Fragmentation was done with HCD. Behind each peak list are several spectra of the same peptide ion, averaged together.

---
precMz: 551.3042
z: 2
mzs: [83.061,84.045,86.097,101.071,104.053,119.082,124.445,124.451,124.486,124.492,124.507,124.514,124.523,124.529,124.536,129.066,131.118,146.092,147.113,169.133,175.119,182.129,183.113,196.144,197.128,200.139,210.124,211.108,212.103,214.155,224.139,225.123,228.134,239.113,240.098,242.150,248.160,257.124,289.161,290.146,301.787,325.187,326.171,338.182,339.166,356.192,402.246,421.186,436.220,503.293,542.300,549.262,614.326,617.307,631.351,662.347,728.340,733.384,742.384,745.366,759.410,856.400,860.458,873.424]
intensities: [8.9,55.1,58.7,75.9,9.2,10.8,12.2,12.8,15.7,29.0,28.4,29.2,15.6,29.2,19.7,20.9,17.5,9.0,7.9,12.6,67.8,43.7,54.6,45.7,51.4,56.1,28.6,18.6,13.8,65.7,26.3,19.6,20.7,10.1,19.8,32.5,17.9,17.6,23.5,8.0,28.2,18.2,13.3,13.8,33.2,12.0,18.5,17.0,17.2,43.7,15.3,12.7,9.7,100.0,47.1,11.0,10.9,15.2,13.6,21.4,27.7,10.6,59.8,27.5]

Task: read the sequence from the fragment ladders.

The precursor at m/z 551.3042, charge 2+, has a neutral mass of 1100.594 Da.

y ladder, read from the C-terminal end, beginning with water plus a proton (19.018):
y1 175.119: +156.101 = R
y2 289.161: +114.042 = N
y3 402.246: +113.085 = L/I
y4 503.293: +101.047 = T
y5 631.351: +128.058 = Q
y6 759.410: +128.059 = Q
y7 860.458: +101.048 = T
Interval from the last y ion to the full peptide (MH+): 241.14 = a gap, perhaps L/I + Q

Combined: [gap 241.14]TQQTLNR. These steps give only the mass of each gap. Leu and Ile weigh the same, so both are written L.

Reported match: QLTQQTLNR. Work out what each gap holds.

- QL: calculated 241.143, observed 241.14
Whole peptide: calculated 1100.594 Da, measured 1100.594.

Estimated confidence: 0.99
Ion assignments: 84.045 (Q-NH3 immonium), 86.097 (L/I immonium), 101.071 (a1), 175.119 (y1), 214.155 (a2), 224.139 (b2-H2O), 225.123 (b2-NH3), 242.150 (b2), 289.161 (y2), 325.187 (b3-H2O), 326.171 (b3-NH3), 402.246 (y3), 503.293 (y4), 542.300 (prec-H2O++), 614.326 (y5-NH3), 631.351 (y5), 742.384 (y6-NH3), 759.410 (y6), 860.458 (y7)